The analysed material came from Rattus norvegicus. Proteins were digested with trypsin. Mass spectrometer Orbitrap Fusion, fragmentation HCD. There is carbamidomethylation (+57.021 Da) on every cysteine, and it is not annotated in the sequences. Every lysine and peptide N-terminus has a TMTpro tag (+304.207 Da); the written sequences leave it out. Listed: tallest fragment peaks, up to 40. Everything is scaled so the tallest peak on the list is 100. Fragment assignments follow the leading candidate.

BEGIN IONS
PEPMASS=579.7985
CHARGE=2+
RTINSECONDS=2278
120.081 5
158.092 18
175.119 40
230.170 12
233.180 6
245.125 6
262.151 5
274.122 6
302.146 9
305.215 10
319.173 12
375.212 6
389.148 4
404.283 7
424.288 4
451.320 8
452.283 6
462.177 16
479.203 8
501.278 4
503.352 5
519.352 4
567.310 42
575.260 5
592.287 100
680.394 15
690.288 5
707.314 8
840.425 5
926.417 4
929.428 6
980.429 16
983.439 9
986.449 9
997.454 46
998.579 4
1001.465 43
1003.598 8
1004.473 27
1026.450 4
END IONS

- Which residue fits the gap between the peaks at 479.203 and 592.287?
  Observed 113.084, residue mass 113.084, matched to leucine or isoleucine (L/I).

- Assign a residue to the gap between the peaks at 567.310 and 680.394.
  Gap: 113.084 | Match: leucine or isoleucine (L/I) | Residue mass: 113.084

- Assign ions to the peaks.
  175.119 -> y1 +R; 262.151 -> y2 +S; 319.173 -> y3 +G; 479.203 -> y4 +C; 592.287 -> y5 +L; 707.314 -> y6 +D; 452.283 -> b1 +F; 567.310 -> b2 +D; 680.394 -> b3 +L; 840.425 -> b4 +C; 158.092 -> y1-NH3; 245.125 -> y2-NH3; 302.146 -> y3-NH3; 462.177 -> y4-NH3; 575.260 -> y5-NH3; 690.288 -> y6-NH3; 424.288 -> a1; 274.122 -> int(LC); 389.148 -> int(DLC); 120.081 -> imm. F; 305.215 -> whole tag

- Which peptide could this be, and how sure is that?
  FDLCGSR
Certainty: near certain, 99%

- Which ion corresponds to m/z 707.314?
  At m/z 707.314: y6, corresponding to the last 6 residues (DLCGSR), charge 1+.

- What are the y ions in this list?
  y1, y2, y3, y4, y5 and y6.